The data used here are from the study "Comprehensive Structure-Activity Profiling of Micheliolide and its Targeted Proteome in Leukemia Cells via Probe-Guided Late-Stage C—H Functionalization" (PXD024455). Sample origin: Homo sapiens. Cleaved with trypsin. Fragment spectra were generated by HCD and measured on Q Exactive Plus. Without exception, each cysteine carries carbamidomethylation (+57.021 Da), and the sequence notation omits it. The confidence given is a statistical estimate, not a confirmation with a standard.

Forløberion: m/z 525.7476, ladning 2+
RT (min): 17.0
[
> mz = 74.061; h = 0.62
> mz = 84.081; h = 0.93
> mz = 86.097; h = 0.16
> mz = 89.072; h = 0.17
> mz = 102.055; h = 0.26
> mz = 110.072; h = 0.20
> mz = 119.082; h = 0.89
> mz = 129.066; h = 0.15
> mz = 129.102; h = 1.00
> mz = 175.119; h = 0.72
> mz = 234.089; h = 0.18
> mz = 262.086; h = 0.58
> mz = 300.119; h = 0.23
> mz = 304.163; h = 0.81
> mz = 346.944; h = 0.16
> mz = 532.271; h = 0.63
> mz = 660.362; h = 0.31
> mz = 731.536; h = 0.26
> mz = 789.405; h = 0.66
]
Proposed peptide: TCEKVEER
Certainty: confident, 99%
Mods: only the fixed ones
Elemental formula: C41H71N13O17S
Calculated mass: 1049.4812 Da
Error: -0.5 ppm
Cleavages seen: 5 of 7
Precursor neutral mass: 1049.481 Da
Residues the ladder does not order: T1-C2, V5-E6
Marked peaks: 84.08: K-NH3 immonium | 304.16: y2 | 175.12: y1 | 789.41: y6 | 532.27: y4 | 74.06: a1 | 262.09: b2 | 660.36: y5 | 102.06: E immonium | 234.09: a2